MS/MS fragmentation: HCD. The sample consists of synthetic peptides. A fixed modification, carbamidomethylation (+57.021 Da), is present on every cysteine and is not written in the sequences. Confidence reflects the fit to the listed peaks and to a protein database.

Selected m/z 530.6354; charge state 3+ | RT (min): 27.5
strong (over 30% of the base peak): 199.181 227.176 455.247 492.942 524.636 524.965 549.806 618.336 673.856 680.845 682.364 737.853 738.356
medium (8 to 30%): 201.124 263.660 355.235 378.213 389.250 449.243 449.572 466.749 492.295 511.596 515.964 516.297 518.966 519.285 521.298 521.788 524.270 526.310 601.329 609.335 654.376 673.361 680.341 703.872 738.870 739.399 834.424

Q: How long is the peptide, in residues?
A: 13 residues.

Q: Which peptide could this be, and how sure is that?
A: LLQHPFVTQHLTR (0.99)

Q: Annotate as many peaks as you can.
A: y(9)^2 = 549.81 | y(10)^2 = 618.34 | y(11)^2 = 682.36 | precursor-17^3 = 524.97 | y(11)-17^2 = 673.86 | y(11)^3 = 455.25 | a(2) = 199.18 | b(2) = 227.18 | y(12)^3 = 492.94 | precursor-18^3 = 524.64 | y(4) = 526.31 | b(4) = 492.30 | y(11)-18^2 = 673.36 | b(3) = 355.24 | y(10)-18^2 = 609.34 | y(3) = 389.25 | b(10)^2 = 601.33 | y(4)^2 = 263.66 | y(6)^2 = 378.21 | int VT = 201.12 | y(5) = 654.38